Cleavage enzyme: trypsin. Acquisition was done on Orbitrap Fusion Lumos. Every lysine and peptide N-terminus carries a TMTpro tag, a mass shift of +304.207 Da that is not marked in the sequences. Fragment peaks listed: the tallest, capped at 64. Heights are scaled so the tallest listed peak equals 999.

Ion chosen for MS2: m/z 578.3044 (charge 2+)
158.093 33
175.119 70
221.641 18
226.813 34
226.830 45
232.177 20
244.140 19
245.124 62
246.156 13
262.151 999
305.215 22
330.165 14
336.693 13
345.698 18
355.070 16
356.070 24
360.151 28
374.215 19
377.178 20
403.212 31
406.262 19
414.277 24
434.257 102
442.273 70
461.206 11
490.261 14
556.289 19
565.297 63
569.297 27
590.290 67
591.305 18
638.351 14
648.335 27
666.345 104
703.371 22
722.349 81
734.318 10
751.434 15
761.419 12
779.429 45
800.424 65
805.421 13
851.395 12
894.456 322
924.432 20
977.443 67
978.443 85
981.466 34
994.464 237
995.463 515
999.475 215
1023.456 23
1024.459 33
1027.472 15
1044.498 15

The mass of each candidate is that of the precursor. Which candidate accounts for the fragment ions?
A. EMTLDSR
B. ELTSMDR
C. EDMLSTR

A: EMTLDSR. Matched b and y ions stand at 11 for A, 3 for B and 3 for C.

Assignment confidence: 99%
Identified fragments: [(158.093, "y1-NH3"), (175.119, "y1"), (244.140, "y2-H2O"), (245.124, "y2-NH3"), (262.151, "y2"), (305.215, "intact tag"), (330.165, "internal TLD"), (360.151, "y3-NH3"), (377.178, "y3"), (406.262, "a1"), (434.257, "b1"), (461.206, "internal MTLD"), (490.261, "y4"), (565.297, "b2"), (569.297, "precursor-H2O 2+"), (591.305, "y5"), (638.351, "a3"), (648.335, "b3-H2O"), (666.345, "b3"), (722.349, "y6"), (751.434, "a4"), (761.419, "b4-H2O"), (779.429, "b4"), (894.456, "b5")]
Probably co-isolated: HFTDEPISEAQR, charge 3, m/z 578.63; its peaks: y3 374.215, y5 590.290, y6 703.371, y7 800.424, b4 805.421, y9 1044.498